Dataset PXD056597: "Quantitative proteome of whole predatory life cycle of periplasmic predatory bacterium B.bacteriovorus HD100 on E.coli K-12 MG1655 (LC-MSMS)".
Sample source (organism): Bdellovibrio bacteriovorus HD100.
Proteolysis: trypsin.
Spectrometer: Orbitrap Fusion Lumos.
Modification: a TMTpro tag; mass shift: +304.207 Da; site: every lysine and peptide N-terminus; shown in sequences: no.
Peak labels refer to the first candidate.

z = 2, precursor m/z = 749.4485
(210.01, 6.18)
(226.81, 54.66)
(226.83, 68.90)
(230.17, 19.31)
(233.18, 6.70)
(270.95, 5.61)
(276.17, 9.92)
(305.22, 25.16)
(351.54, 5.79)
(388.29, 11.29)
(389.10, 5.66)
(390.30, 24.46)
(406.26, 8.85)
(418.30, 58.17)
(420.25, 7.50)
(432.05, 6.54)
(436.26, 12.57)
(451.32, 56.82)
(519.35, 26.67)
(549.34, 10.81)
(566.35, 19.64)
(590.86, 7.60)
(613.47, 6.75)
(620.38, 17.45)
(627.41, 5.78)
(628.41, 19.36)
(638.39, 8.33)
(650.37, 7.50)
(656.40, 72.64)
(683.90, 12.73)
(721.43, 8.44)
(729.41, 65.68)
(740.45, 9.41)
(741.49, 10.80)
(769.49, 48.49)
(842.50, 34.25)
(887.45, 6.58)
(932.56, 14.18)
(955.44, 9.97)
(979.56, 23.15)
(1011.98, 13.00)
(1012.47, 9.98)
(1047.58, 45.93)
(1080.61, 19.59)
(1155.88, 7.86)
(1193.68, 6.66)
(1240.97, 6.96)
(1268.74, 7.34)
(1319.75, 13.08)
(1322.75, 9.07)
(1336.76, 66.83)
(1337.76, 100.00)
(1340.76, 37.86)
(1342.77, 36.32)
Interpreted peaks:
m/z 451.32: y1
m/z 566.35: y2
m/z 729.41: y3
m/z 842.50: y4
m/z 979.56: y5
m/z 1080.61: y6
m/z 418.30: b1
m/z 519.35: b2
m/z 656.40: b3
m/z 769.49: b4
m/z 932.56: b5
m/z 1047.58: b6
m/z 638.39: b3-H2O
m/z 390.30: a1
m/z 628.41: a3
m/z 741.49: a4
m/z 740.45: parent-H2O²⁺
m/z 305.22: whole tag
Peptide matches:
1) LTHIYDK | 99%
Formula: C57[13C]14H114N12[15N]4O18
Monoisotopic mass: 1496.8848 Da
Error: -1.6 ppm
Matched intensity: 48%
Bonds covered: 6 of 6
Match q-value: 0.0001
Protein: Similar to cell wall-associated protein wapA (Bd0109, Q6MRH5)
Residues: 194-200
Protein's organism: Bdellovibrio bacteriovorus
Neutral mass: 1496.882 Da